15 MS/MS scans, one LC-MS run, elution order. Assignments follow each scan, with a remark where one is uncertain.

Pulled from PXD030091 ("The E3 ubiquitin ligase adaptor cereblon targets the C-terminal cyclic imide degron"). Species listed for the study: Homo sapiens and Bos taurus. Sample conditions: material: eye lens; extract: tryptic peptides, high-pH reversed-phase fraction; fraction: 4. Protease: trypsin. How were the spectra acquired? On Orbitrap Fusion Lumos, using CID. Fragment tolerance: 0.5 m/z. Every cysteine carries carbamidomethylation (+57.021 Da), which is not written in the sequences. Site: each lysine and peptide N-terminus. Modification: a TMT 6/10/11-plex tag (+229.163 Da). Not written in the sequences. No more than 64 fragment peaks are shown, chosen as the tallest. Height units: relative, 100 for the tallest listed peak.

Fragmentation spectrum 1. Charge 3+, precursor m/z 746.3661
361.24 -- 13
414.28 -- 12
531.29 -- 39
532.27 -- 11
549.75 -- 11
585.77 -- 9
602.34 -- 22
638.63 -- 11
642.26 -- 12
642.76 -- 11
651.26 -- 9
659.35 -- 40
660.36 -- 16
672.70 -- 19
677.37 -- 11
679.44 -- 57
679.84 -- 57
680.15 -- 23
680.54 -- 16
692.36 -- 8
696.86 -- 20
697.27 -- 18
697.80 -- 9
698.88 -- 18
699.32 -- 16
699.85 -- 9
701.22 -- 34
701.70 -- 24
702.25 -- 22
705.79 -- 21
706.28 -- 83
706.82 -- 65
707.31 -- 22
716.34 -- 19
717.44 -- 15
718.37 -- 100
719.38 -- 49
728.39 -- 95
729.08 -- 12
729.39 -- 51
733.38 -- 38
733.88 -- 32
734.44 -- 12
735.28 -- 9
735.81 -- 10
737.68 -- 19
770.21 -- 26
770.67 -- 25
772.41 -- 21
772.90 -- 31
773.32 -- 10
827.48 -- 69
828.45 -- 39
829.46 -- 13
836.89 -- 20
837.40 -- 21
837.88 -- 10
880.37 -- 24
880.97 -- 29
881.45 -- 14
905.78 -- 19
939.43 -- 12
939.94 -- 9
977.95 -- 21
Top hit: HWNEWDANQPQLQSVR, probability 50%
Ions assigned:
y(3): 361.24
y(5): 602.34
y(7): 827.48
b(9)++: 706.28
y(7) isotope: 828.45

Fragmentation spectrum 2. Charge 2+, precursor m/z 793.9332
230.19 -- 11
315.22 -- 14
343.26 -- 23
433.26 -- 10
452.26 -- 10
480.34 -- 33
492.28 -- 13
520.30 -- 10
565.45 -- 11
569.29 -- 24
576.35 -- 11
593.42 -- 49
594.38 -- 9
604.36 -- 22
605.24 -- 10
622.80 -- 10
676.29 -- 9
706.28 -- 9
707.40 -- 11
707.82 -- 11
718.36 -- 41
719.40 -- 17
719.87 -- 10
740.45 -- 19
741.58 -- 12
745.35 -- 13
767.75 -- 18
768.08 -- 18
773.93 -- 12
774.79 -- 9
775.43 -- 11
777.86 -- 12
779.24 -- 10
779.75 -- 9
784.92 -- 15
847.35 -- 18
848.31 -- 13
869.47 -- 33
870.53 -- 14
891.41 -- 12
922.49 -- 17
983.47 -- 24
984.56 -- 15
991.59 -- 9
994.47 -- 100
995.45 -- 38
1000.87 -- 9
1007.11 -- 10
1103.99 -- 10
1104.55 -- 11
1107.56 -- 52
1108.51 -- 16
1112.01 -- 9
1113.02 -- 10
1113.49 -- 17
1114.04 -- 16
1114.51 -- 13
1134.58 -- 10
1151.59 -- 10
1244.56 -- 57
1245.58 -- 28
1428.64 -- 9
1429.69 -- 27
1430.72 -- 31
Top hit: LHLFENPAFGGR, probability 99%
Modified residues: only the fixed ones
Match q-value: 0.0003
Residues the ladder does not order: P7-A8, F9-R12
Ions assigned:
y(6): 604.36
y(7): 718.36
y(8): 847.35
y(9): 994.47
y(10): 1107.56
y(11): 1244.56
y(11)++: 622.80
b(1): 343.26
b(2): 480.34
b(3): 593.42
b(4): 740.45
b(5): 869.47
b(6): 983.47
b(8): 1151.59
b(8)-NH3: 1134.58
a(1): 315.22
a(2): 452.26
a(3): 565.45
b(8)++ or b(3)-NH3: 576.35
parent-H2O++: 784.92
b(3) isotope: 594.38
y(6) isotope: 605.24
y(7) isotope: 719.40
b(5) isotope: 870.53
b(6) isotope: 984.56
y(9) isotope: 995.45
y(10) isotope: 1108.51
y(11) isotope: 1245.58

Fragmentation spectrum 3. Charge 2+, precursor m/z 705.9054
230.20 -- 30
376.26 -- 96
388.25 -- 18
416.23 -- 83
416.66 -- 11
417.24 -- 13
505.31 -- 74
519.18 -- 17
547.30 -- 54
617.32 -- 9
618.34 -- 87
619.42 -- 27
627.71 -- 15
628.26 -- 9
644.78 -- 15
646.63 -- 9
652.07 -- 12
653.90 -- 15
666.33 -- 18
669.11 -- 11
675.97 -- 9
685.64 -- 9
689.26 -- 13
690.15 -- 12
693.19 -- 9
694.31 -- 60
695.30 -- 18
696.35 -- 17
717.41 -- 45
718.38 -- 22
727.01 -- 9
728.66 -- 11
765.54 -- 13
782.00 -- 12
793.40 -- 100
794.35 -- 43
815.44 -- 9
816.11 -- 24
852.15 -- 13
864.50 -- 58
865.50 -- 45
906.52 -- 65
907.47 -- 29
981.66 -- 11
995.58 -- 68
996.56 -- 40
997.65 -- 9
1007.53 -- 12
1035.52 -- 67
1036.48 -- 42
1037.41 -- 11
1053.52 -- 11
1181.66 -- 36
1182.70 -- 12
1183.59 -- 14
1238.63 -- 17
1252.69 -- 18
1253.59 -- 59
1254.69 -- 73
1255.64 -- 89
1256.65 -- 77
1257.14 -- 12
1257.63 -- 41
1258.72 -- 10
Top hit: GEMFVLEK, probability 99%
Modified residues: only the fixed ones
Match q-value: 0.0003
Residues the ladder does not order: G1-E2
Ions assigned:
y(1): 376.26
y(2): 505.31
y(3): 618.34
y(4): 717.41
y(5): 864.50
y(6): 995.58
b(2): 416.23
b(3): 547.30
b(4): 694.31
b(5): 793.40
b(6): 906.52
b(7): 1035.52
a(2): 388.25
a(3): 519.18
a(4): 666.33
a(7): 1007.53
y(3) isotope: 619.42
b(4) isotope: 695.30
y(4) isotope: 718.38
b(5) isotope: 794.35
b(6) isotope: 907.47
y(6) isotope: 996.56
b(7) isotope: 1036.48

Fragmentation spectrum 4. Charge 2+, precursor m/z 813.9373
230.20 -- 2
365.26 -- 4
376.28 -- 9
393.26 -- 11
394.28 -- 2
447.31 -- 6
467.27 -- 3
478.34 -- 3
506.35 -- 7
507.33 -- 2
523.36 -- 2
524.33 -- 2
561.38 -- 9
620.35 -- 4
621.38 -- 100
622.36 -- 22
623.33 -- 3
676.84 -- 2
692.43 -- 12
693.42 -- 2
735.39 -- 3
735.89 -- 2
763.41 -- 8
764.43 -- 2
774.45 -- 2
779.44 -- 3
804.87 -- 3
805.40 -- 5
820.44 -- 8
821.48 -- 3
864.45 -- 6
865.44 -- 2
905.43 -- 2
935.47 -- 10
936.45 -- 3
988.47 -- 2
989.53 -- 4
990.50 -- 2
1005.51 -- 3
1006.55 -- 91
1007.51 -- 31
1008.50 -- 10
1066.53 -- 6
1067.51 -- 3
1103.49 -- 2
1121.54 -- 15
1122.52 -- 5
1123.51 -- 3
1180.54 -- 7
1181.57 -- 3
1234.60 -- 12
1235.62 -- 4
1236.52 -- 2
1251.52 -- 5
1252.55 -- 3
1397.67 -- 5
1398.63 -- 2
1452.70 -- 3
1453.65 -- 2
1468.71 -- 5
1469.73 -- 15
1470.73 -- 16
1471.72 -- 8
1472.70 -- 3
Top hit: YLDWGAMNAK, probability 99%
Modified residues: only the fixed ones
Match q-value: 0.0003
Residues the ladder does not order: none
Ions assigned:
y(1): 376.28
y(2): 447.31
y(3): 561.38
y(4): 692.43
y(5): 763.41
y(6): 820.44
y(7): 1006.55
y(8): 1121.54
y(9): 1234.60
b(1): 393.26
b(2): 506.35
b(3): 621.38
b(5): 864.45
b(6): 935.47
b(7): 1066.53
b(8): 1180.54
b(9): 1251.52
y(7)-NH3: 989.53
a(1): 365.26
a(2): 478.34
a(4): 779.44
parent-H2O++: 804.87
b(1) isotope: 394.28
b(2) isotope: 507.33
b(3) isotope: 622.36
y(4) isotope: 693.42
y(5) isotope: 764.43
y(6) isotope: 821.48
b(5) isotope: 865.44
b(6) isotope: 936.45
y(7)-NH3 isotope: 990.50
y(7) isotope: 1007.51
b(7) isotope: 1067.51
y(8) isotope: 1122.52
b(8) isotope: 1181.57
y(9) isotope: 1235.62
b(9) isotope: 1252.55

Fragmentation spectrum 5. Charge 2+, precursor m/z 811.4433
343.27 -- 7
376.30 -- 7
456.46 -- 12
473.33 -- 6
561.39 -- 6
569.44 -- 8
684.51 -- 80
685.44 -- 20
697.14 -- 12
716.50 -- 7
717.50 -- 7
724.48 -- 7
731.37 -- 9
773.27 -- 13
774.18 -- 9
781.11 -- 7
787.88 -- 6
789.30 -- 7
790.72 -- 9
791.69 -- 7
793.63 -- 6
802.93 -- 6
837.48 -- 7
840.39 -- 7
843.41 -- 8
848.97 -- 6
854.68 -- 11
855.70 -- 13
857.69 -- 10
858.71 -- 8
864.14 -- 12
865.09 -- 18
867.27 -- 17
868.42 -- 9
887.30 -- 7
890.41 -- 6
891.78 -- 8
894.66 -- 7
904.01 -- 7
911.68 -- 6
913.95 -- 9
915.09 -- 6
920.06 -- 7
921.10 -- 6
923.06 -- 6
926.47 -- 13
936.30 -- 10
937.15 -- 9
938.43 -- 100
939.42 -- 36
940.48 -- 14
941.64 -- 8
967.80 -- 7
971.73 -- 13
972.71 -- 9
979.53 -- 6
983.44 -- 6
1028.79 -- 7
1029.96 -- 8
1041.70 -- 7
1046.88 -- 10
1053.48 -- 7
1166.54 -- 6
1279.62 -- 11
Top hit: IILDPMTFSEAR, probability 90%
Modified residues: only the fixed ones
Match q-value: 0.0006
Residues the ladder does not order: P5-R12
Ions assigned:
y(8): 938.43
y(9): 1053.48
y(10): 1166.54
y(11): 1279.62
b(1): 343.27
b(2): 456.46
b(3): 569.44
b(4): 684.51
b(6)-H2O: 894.66
b(4) isotope: 685.44
y(8) isotope: 939.42

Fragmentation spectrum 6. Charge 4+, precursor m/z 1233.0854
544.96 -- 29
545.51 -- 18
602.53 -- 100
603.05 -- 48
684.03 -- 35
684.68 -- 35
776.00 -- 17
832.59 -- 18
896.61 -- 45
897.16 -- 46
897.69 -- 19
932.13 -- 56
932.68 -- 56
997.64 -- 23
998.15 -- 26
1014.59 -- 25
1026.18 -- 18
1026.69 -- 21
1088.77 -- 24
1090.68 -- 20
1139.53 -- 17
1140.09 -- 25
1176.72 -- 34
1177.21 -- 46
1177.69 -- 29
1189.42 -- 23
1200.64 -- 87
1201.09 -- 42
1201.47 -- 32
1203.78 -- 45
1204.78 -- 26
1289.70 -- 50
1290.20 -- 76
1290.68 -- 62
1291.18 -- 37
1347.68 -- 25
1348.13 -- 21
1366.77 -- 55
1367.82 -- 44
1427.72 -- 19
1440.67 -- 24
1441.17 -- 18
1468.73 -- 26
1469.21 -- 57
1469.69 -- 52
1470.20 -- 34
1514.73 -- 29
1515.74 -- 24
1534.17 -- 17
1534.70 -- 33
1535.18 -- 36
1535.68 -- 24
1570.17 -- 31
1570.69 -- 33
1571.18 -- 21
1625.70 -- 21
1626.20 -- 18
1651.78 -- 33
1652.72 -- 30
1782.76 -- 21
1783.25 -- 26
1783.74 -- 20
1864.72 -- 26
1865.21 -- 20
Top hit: KGELSDDYPSLQAMGWDGNEVGSFHVHSGAWVCSQFPGYR, probability 90%
Modified residues: only the fixed ones
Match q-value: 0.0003
Residues the ladder does not order: K1-D6, P9-S10, W16-D17, G18-V26, G29-V32, C33-R40
Ions assigned:
y(8): 1014.59
y(12): 1427.72
y(13): 1514.73
y(14): 1651.78
y(23)++: 1289.70
y(26)++: 1468.73
y(27)++: 1534.17
y(28)++: 1570.17
y(32)++: 1782.76
b(6): 1088.77
b(6)++: 544.96
b(7): 1203.78
b(7)++: 602.53
b(8): 1366.77
b(8)++: 684.03
b(10)++: 776.00
b(11)++: 832.59
b(12)++: 896.61
b(13)++: 932.13
b(14)++: 997.64
b(15)++: 1026.18
b(17)++: 1176.72
y(20)++ or b(27)+++: 1139.53
b(7) isotope: 1204.78
b(8) isotope: 1367.82
y(13) isotope: 1515.74
y(14) isotope: 1652.72

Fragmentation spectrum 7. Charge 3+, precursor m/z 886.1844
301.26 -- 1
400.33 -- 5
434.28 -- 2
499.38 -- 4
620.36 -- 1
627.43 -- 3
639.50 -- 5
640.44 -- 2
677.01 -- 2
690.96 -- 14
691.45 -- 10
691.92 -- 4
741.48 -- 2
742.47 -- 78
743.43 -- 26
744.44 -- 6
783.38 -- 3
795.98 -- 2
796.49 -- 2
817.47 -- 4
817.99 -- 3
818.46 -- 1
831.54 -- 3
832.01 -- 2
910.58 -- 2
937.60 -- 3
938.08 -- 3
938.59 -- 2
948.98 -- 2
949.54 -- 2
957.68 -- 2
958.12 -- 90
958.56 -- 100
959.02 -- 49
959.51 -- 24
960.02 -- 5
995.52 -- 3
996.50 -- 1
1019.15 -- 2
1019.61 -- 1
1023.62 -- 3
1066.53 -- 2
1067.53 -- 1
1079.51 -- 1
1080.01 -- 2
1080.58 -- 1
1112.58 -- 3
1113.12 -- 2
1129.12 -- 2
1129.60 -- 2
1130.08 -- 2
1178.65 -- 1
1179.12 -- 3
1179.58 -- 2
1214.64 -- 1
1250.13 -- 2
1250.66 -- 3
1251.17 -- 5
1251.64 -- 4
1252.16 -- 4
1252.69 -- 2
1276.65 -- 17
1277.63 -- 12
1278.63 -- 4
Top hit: AVVQDPALKPLALVYGEATSR, probability 99%
Modified residues: only the fixed ones
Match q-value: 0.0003
Residues the ladder does not order: P6-A7, P10-L11, L13-V14, Y15-E17, A18-R21
Ions assigned:
y(4): 434.28
y(7): 783.38
y(9): 995.52
y(10): 1066.53
y(12): 1276.65
y(13)++: 817.47
y(16)++: 958.56
b(1): 301.26
b(2): 400.33
b(3): 499.38
b(4): 627.43
b(5): 742.47
b(7): 910.58
b(8): 1023.62
b(9)++: 690.96
b(11)++: 795.98
b(12)++: 831.54
b(14)++: 937.60
b(5) isotope: 743.43
y(9) isotope: 996.50
y(10) isotope: 1067.53
y(12) isotope: 1277.63

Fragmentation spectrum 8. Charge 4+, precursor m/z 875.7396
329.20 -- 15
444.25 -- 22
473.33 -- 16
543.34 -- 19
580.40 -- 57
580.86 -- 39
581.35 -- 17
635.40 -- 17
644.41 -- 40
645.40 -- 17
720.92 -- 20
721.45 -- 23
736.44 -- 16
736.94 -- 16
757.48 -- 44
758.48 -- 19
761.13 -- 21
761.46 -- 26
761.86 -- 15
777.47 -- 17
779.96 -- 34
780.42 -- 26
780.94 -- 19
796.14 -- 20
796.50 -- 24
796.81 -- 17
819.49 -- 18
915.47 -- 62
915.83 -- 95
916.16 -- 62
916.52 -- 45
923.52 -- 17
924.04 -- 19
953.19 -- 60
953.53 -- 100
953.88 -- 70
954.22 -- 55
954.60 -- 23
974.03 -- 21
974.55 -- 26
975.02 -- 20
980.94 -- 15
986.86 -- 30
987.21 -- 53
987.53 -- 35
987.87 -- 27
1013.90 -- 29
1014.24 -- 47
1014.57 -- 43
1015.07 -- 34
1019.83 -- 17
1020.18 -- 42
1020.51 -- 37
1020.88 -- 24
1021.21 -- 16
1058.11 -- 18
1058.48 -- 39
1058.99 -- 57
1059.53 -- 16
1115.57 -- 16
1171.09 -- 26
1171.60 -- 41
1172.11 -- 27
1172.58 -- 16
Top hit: YRIPADVDPLAITSSLSSDGVLTVNGPRK, probability 90%
Modified residues: only the fixed ones
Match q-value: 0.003
Residues the ladder does not order: Y1-D6, V7-D8, P9-A11, G20-K29
Ions assigned:
y(10)++: 635.40
y(12)++: 736.44
y(13)++: 779.96
y(16)++: 923.52
y(17)++: 974.03
y(21)++: 1171.60
b(6)++: 473.33
b(8)++: 580.40
b(11)++: 720.92
b(12)++: 777.47
b(15)++: 915.47
b(18)++: 1058.99

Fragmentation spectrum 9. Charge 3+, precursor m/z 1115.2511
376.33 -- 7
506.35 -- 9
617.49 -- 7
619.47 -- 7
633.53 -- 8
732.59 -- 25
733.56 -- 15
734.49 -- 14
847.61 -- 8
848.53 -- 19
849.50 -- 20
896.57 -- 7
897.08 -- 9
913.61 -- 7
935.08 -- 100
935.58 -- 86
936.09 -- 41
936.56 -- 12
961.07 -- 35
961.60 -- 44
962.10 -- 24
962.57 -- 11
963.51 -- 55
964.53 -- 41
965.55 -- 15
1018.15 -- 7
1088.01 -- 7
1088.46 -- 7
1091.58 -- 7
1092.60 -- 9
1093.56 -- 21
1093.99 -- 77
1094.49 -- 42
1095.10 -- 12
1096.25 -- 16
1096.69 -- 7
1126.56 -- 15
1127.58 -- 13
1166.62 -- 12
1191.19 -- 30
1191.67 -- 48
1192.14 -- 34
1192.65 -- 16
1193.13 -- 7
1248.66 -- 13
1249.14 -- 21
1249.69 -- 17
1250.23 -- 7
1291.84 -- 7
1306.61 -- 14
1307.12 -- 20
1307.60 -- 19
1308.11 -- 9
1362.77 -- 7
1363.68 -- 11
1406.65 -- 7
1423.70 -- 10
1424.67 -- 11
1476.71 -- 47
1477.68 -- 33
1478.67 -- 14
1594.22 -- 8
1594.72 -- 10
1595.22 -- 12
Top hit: FELNDDYPSLPSMGWASKDVGSLK, probability 99%
Modified residues: only the fixed ones
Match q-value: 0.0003
Residues the ladder does not order: F1-E2, N4-D5, P8-L10, P11-W15, S17-K18, G21-L23
Ions assigned:
y(1): 376.33
y(4): 633.53
y(5): 732.59
y(6): 847.61
y(8): 1291.84
y(9): 1362.77
y(14)++: 961.07
y(18)++: 1191.19
y(19)++: 1248.66
y(21)++: 1363.68
b(2): 506.35
b(3): 619.47
b(5): 848.53
b(6): 963.51
b(7): 1126.56
b(10): 1423.70
b(19)++: 1307.12
b(10)-NH3: 1406.65
a(6): 935.58
b(6) isotope: 964.53
b(7) isotope: 1127.58
b(10) isotope: 1424.67

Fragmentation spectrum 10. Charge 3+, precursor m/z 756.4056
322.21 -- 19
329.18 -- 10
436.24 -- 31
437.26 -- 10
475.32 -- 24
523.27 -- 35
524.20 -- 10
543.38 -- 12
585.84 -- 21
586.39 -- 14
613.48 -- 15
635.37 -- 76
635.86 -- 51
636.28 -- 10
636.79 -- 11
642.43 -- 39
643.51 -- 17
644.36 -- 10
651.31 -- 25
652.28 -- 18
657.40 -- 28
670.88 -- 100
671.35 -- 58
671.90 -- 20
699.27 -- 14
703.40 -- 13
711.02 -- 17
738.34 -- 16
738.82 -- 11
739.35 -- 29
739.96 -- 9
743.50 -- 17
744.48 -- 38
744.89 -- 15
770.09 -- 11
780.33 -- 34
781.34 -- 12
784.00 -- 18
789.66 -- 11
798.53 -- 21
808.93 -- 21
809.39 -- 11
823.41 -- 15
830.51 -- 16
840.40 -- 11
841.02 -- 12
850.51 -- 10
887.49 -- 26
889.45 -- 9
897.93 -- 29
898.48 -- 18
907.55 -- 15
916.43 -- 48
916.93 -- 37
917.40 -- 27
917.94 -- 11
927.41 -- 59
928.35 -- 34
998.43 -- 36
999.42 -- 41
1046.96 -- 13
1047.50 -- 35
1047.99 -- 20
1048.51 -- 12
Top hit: SIIVTSGPWVAFEQSNFR, probability 99%
Modified residues: only the fixed ones
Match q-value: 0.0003
Residues the ladder does not order: S1-I3, V4-T5, P8-W9
Ions assigned:
y(2): 322.21
y(3): 436.24
y(4): 523.27
y(5): 651.31
y(6): 780.33
y(7): 927.41
y(8): 998.43
b(3): 543.38
b(5): 743.50
b(6): 830.51
b(7): 887.49
b(9)++: 585.84
b(10)++: 635.37
b(11)++: 670.88
b(12)++: 744.48
b(13)++: 808.93
b(15)++: 916.43
b(17)++: 1047.50
b(4) or y(10)++: 642.43
y(3) isotope: 437.26
y(4) isotope: 524.20
y(6) isotope: 781.34
y(7) isotope: 928.35

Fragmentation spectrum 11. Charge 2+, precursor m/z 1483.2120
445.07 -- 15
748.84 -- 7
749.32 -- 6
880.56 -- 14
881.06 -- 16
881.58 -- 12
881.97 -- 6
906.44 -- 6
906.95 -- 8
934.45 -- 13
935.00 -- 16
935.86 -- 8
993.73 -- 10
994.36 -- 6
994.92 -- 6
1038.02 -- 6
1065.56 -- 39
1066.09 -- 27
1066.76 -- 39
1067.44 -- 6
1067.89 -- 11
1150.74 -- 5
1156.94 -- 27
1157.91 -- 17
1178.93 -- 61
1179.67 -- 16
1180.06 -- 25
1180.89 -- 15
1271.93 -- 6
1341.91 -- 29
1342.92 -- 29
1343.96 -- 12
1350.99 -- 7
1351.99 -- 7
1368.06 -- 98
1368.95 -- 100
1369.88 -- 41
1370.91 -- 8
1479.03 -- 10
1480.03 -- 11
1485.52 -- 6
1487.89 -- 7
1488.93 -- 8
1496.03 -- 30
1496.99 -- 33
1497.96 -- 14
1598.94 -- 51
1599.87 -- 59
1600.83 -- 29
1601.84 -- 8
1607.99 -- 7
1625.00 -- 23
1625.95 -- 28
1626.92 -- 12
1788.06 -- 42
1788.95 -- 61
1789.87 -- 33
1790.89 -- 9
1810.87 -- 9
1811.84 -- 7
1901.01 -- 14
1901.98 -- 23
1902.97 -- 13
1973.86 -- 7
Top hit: VDSGCWMIYEQPNYLGPQYFLR, probability 90%
Modified residues: only the fixed ones
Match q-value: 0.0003
Residues the ladder does not order: V1-W6, P12-N13, G16-R22
Ions assigned:
y(7): 880.56
y(8): 993.73
y(9): 1156.94
y(11): 1368.06
y(12): 1496.03
y(13): 1625.00
y(14): 1788.06
y(15): 1901.01
b(6): 934.45
b(7): 1065.56
b(8): 1178.93
b(9): 1341.91
b(11): 1598.94
y(11)-NH3: 1350.99
y(12)-NH3: 1479.03
y(13)-NH3: 1607.99
a(8): 1150.74
y(9) isotope: 1157.91
b(9) isotope: 1342.92
y(11) isotope: 1368.95
y(12)-NH3 isotope: 1480.03
y(12) isotope: 1496.99
b(11) isotope: 1599.87
y(13) isotope: 1625.95

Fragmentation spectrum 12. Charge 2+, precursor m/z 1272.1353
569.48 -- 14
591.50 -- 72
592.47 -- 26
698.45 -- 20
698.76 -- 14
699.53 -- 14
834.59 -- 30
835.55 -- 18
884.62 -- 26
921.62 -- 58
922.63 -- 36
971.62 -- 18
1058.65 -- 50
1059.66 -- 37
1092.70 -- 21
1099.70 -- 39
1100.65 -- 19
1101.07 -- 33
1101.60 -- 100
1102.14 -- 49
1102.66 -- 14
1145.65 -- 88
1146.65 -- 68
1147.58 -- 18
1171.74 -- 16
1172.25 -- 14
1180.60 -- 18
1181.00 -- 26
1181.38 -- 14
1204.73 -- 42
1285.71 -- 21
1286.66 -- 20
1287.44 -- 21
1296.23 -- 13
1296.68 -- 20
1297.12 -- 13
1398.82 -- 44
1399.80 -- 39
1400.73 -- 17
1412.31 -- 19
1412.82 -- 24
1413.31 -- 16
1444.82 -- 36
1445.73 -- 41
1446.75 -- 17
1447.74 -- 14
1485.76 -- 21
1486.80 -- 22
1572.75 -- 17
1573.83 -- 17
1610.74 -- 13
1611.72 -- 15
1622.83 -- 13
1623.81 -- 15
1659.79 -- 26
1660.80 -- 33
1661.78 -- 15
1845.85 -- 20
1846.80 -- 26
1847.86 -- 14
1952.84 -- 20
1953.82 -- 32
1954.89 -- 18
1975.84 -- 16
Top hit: LPEEWSQWLSHSGWPGYVR, probability 99%
Modified residues: only the fixed ones
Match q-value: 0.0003
Residues the ladder does not order: P2-E3, G13-W14, P15-R19
Ions assigned:
y(5): 591.50
y(7): 834.59
y(8): 921.62
y(9): 1058.65
y(10): 1145.65
y(12): 1444.82
y(13): 1572.75
y(14): 1659.79
y(18)++: 1101.07
b(3): 569.48
b(4): 698.45
b(5): 884.62
b(6): 971.62
b(7): 1099.70
b(8): 1285.71
b(9): 1398.82
b(10): 1485.76
b(11): 1622.83
y(5) isotope: 592.47
y(7) isotope: 835.55
y(8) isotope: 922.63
y(9) isotope: 1059.66
b(7) isotope: 1100.65
y(10) isotope: 1146.65
b(8) isotope: 1286.66
b(9) isotope: 1399.80
y(12) isotope: 1445.73
b(10) isotope: 1486.80
y(13) isotope: 1573.83
b(11) isotope: 1623.81
y(14) isotope: 1660.80

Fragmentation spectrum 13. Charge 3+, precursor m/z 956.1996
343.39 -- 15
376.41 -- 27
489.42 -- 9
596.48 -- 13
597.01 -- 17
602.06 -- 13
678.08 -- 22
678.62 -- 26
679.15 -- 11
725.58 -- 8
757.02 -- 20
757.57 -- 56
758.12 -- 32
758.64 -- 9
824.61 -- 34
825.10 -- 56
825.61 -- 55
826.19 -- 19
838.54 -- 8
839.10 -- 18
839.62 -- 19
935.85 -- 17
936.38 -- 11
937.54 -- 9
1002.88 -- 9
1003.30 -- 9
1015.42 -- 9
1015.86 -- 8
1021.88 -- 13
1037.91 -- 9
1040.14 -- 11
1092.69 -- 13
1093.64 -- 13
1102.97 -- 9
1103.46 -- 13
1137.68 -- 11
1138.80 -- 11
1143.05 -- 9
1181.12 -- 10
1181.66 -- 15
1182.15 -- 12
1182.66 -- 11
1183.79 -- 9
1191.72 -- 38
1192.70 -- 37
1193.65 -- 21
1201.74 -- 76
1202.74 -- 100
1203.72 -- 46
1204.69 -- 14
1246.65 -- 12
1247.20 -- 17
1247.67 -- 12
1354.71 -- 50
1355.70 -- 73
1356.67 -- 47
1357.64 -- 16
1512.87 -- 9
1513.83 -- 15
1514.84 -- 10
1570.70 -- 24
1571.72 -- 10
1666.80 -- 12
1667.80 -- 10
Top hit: LLSSAFDEVYPTLPTDVQTAIK, probability 90%
Modified residues: only the fixed ones
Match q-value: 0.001
Residues the ladder does not order: L2-E8, P11-L13, P14-A20
Ions assigned:
y(1): 376.41
y(2): 489.42
y(9): 1201.74
y(12): 1512.87
y(12)++: 757.02
y(13)++: 838.54
b(1): 343.39
b(8): 1092.69
b(9): 1191.72
b(10): 1354.71
b(10)++: 678.08
b(21)++: 1246.65
b(13)-H2O++: 824.61

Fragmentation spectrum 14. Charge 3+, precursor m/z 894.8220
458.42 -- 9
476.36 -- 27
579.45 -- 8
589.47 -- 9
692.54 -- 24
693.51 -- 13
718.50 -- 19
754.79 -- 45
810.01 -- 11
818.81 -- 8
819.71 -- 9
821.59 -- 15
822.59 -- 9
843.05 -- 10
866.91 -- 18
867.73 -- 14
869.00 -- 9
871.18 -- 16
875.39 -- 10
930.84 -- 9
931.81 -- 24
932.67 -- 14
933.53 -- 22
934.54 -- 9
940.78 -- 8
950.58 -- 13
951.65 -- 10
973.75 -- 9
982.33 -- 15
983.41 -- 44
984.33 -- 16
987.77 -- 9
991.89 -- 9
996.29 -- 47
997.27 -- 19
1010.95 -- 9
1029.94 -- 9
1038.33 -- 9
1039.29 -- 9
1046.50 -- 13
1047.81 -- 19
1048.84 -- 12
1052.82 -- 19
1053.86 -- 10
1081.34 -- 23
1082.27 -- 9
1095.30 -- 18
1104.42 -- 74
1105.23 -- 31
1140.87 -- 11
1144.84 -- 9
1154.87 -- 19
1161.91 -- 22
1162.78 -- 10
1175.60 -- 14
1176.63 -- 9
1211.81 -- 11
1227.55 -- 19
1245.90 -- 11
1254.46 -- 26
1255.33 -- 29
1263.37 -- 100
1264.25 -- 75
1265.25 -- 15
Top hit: MDLESQIESLKEELGFLSR, probability 90%
Modified residues: only the fixed ones
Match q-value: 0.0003
Residues the ladder does not order: S5-Q6, S9-K11, L17-R19
Ions assigned:
y(5): 579.45
y(6): 692.54
y(7): 821.59
y(8): 950.58
y(11)++: 754.79
y(15)++: 983.41
y(16)++: 1047.81
y(17)++: 1104.42
y(18)++: 1161.91
b(2): 476.36
b(3): 589.47
b(4): 718.50
b(6): 933.53
b(7): 1046.50
b(8): 1175.60
b(12)++: 931.81
b(13)++: 996.29
b(14)++: 1052.82
b(15)++: 1081.34
b(16)++: 1154.87
y(6) isotope: 693.51
y(7) isotope: 822.59
b(6) isotope: 934.54
b(8) isotope: 1176.63

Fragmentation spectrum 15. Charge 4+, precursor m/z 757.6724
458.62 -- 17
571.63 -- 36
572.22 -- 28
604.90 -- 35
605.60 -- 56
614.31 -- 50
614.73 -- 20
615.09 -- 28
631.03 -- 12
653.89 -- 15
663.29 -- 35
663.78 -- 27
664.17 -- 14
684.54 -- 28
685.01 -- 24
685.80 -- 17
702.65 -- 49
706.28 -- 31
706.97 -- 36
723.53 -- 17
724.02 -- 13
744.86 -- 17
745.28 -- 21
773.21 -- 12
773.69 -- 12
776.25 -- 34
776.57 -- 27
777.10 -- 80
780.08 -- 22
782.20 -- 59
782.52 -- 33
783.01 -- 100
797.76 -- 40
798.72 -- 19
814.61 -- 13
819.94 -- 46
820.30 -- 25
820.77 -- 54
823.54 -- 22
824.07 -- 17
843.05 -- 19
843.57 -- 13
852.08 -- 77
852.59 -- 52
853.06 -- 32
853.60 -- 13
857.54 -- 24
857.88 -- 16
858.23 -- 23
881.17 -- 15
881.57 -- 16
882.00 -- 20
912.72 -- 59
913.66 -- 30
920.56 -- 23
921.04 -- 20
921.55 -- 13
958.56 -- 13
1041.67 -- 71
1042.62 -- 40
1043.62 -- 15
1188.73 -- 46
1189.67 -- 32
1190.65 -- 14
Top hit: DIEDSIKGELSGHFEDLLLAIVR, probability 99%
Modified residues: only the fixed ones
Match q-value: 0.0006
Residues the ladder does not order: D1-D4, S5-E9, L19-A20, I21-R23
Ions assigned:
y(5): 571.63
y(6): 684.54
y(7): 797.76
y(8): 912.72
y(9): 1041.67
y(10): 1188.73
y(11)++: 663.78
b(4): 702.65
b(9)++: 723.53
b(10)++: 780.08
b(11)++: 823.54
b(12)++: 852.08
b(13)++: 920.56
b(13)+++: 614.31
b(15)+++: 706.28
b(17)+++: 782.52
b(20)+++: 881.57
y(4) or b(2): 458.62
y(21)+++ or b(19)+++: 857.88
y(7) isotope: 798.72
y(8) isotope: 913.66
y(9) isotope: 1042.62
y(10) isotope: 1189.67